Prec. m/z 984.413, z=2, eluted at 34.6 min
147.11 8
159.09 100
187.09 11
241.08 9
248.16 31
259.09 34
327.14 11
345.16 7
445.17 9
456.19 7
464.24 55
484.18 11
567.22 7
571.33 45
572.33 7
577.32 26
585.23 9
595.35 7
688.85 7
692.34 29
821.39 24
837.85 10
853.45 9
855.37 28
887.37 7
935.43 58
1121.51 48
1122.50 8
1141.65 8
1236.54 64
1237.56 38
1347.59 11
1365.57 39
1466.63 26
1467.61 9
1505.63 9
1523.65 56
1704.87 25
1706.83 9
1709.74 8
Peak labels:
| m/z | ion |
|---|---|
| 147.11 | y(1) |
| 159.09 | W immonium |
| 241.08 | b(2)-H2O |
| 248.16 | y(2) |
| 259.09 | b(2) |
| 327.14 | int. WGT-H2O |
| 345.16 | int. WGT |
| 445.17 | b(3) |
| 464.24 | y(4) |
| 484.18 | b(4)-H2O |
| 577.32 | y(5) |
| 585.23 | b(5)-H2O |
| 692.34 | y(6) |
| 821.39 | y(7) |
| 855.37 | y(14)++ |
| 935.43 | y(8) |
| 1121.51 | y(9) |
| 1236.54 | y(10) |
| 1365.57 | y(11) |
| 1466.63 | y(12) |
| 1505.63 | y(13)-H2O |
| 1523.65 | y(13) |
| 1709.74 | y(14) |
Possible sequences:
1) EEWGTEDWNEDLSETK, 99%
PTMs: none
Molecular formula: C84H118N20O35
Calculated monoisotopic mass: 1966.8068 Da
Intensity explained: 76%
Source protein: Ubiquitin-associated protein 2-like (UBAP2L, Q14157)
Observed mass: 1966.811 Da

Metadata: The sample material stems from Homo sapiens. Peptides were fragmented with HCD.